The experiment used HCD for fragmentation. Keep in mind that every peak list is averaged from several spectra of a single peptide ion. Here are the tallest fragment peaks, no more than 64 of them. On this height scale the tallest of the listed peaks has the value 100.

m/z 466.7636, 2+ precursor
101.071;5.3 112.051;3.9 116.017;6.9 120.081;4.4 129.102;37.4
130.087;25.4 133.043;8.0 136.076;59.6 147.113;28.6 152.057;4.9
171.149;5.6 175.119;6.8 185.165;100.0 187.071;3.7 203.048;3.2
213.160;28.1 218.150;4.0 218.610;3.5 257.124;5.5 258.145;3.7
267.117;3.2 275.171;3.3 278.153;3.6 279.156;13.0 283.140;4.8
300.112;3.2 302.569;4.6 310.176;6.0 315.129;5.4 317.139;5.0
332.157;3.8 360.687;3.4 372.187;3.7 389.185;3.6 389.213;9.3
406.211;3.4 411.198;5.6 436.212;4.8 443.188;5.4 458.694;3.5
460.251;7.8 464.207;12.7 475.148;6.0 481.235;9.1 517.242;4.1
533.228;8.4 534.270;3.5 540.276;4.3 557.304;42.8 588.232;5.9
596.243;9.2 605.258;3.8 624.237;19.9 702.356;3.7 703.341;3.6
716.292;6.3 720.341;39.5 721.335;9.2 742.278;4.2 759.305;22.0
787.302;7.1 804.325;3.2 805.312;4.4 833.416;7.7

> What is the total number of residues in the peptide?
8 residues in total.

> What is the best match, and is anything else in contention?
VIYPANQK (confidence 0.99)

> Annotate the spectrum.
a_2	185.165
Imm-Y	136.076
y_5	557.304
y_1-H2O	129.102
y_1	147.113
b_2	213.160
y_1-NH3	130.087
y_5++	279.156
y_3	389.213
y_4	460.251
internal PANQ	411.198
Imm-Q	101.071
internal PAN	283.140
y_5-NH3	540.276
internal YPA	332.157
y_2-NH3	258.145
y_3-NH3	372.187
y_6-NH3	703.341
y_6++	360.687
y_2	275.171

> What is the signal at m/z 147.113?
Peak at m/z 147.113, assigned y_1: the last residue (K), charge 1+.

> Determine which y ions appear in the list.
y1, y2, y3, y4, y5 and y6.

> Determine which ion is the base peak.
The annotation at m/z 185.165 is a_2, which stands for the first 2 residues (VI), charge 1+, minus CO.